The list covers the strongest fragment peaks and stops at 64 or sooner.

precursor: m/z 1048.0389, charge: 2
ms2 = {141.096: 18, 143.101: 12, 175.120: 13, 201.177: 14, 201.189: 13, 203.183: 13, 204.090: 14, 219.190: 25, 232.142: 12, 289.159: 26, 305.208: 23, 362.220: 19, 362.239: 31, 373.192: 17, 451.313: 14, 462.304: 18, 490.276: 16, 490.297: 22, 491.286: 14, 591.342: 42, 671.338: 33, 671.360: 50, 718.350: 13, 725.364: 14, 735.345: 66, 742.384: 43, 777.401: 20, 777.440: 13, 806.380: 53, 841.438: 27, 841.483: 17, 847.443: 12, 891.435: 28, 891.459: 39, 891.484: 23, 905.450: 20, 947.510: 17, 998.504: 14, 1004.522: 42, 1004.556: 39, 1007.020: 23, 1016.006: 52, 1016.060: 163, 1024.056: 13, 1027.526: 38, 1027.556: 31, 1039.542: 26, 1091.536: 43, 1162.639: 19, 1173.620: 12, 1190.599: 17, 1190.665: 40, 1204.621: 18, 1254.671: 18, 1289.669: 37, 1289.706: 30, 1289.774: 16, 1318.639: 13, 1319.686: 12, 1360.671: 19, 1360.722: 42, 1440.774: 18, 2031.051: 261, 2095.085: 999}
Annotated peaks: 175.120 is y1 | 232.142 is y2 | 735.345 is y7 | 806.380 is y8 | 905.450 is y9 | 1091.536 is y10 | 1204.621 is y11 | 1318.639 is y12 | 362.239 is b1 | 490.297 is b2 | 591.342 is b3 | 891.459 is b5 | 1004.556 is b6 | 1289.706 is b8 | 1360.722 is b9 | 742.384 is y8-CH4SO | 1254.671 is y12-CH4SO | 1173.620 is b7-NH3 | 1440.774 is b10-NH3 | 462.304 is a2 | 1039.542 is precursor-NH3^2 | 2095.085 is precursor
Peptide call: (itraq8)-GQTWNLWVAPGTTM(ox)GR (50%); else (itraq8)-GQTWNIWVAPGTTM(ox)GR (50%)
These differ only by I and L, which have the same mass.

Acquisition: The origin of the sample is Arachis hypogaea. Sample details: run type: fraction series; material: shell; extract: high-pH reversed-phase peptide fraction; itraq channels: mixed treatment conditions. The digestion used trypsin. MS used: TripleTOF 5600.